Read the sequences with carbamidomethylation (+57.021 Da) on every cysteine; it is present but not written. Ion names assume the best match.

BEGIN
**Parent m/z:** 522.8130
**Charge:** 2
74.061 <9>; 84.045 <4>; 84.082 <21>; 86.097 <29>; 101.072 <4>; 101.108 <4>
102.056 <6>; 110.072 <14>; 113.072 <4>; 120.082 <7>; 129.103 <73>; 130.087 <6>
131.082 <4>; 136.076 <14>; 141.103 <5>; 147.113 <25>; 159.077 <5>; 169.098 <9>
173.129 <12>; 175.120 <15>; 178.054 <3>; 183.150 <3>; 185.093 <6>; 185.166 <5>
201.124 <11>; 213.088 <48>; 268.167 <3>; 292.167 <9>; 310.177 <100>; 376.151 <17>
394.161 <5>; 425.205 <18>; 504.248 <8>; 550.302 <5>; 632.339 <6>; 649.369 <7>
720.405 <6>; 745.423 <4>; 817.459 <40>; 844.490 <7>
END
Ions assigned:
175.120,y1+ +R
550.302,y4+ +FLD
649.369,y5+ +V
720.405,y6+ +A
817.459,y7+ +P
632.339,y5-NH3+
101.108,a1+
268.167,internal-VPA
84.082,immonium K-NH3
86.097,immonium L/I
120.082,immonium F
Call: KVPAVFLDR
Reliability: 99%
PTMs: none
Elemental formula: C49H81N13O12
Precursor error: -1.3 ppm
Explained intensity: 25%
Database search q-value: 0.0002
Protein match: Ribose operon repressor (rbsR2, A0ABY3Z973)
Protein's organism: Streptomyces rimosus

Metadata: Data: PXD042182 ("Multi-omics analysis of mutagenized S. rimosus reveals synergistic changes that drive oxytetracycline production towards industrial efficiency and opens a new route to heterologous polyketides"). Organism: Streptomyces rimosus subsp. rimosus. Cleaved with trypsin. What were the spectra measured on? Q Exactive HF. The software merged each recognised isotope cluster into one peak at charge 1.